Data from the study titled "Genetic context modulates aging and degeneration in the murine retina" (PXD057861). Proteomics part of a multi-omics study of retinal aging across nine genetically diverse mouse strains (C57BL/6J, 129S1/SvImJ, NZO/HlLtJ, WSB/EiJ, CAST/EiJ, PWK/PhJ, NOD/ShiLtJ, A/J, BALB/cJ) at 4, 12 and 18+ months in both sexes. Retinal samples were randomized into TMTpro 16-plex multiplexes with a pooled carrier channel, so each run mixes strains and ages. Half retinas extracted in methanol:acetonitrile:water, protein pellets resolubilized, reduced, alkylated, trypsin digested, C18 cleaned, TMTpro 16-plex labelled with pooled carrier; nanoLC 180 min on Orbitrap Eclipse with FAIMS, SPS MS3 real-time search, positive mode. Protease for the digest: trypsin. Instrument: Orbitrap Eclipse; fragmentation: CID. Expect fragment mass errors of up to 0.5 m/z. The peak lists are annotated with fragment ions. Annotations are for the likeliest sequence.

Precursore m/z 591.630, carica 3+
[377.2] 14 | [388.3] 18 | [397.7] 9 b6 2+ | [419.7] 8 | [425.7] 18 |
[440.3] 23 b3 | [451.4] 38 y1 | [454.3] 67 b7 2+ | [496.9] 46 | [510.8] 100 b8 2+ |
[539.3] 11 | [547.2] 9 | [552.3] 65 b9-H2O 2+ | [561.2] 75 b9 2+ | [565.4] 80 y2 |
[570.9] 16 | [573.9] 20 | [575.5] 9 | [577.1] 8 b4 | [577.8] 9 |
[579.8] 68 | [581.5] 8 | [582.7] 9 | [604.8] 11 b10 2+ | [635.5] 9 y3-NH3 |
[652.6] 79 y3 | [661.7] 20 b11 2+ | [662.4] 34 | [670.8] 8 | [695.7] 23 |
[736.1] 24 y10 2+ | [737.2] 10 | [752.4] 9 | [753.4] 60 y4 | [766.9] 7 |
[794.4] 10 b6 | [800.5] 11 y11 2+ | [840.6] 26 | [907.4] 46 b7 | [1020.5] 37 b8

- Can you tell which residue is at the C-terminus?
  Lysine, symbol K.

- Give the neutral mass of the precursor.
  Evaluating 3 × (m/z − 1.00728) gives 1771.868 Da.

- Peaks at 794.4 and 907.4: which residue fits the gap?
  That is a gap of 113.0, so it matches leucine or isoleucine (L/I) (residue mass 113.1).

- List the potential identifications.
  (ac)-MEHHC(cam)GLITSNK(tmtpro) [99%]

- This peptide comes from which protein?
  von Willebrand factor A domain-containing protein 5A (Vwa5a, Q99KC8), residues 1 to 12.

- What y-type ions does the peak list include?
  y1, y2, y3, y4, y10 and y11.